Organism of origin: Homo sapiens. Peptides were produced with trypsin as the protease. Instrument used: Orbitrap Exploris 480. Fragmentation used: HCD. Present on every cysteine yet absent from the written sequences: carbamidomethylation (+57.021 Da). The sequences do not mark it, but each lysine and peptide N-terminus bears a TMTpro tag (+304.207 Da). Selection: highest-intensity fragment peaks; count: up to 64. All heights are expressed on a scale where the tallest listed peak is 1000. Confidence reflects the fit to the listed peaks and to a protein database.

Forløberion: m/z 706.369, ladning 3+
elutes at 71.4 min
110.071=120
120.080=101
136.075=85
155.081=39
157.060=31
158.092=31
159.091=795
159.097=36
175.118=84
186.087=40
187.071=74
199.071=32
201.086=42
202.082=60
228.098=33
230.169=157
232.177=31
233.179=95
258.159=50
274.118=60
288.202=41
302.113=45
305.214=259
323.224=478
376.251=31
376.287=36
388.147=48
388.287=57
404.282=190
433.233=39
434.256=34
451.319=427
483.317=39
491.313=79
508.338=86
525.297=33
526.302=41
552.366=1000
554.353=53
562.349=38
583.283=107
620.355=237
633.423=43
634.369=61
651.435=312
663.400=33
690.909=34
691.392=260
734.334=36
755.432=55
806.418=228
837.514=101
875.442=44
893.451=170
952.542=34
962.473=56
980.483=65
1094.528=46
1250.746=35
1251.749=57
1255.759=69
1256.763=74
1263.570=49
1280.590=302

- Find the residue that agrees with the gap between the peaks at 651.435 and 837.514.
  Here the gap is 186.079, a match for tryptophan (W) with its residue mass of 186.079.

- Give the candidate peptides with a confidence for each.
  VSEADSSNADWVTK (confidence 0.99)

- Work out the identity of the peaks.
  internal NA-CO = 158.09 | imm W = 159.09 | internal NA = 186.09 | internal AD = 187.07 | internal EA = 201.09 | internal SN = 202.08 | internal DW-CO = 274.12 | internal DW = 302.11 | whole tag = 305.21 | a1 = 376.29 | internal SNAD = 388.15 | b1 = 404.28 | y1 = 451.32 | b2 = 491.31 | y2 = 552.37 | b3 = 620.36 | y3-H2O = 633.42 | y3 = 651.44 | a4 = 663.40 | b4 = 691.39 | b5 = 806.42 | y4 = 837.51 | b6-H2O = 875.44 | b6 = 893.45 | y5 = 952.54 | b7-H2O = 962.47 | b7 = 980.48 | b8 = 1094.53 | b10-NH3 = 1263.57 | b10 = 1280.59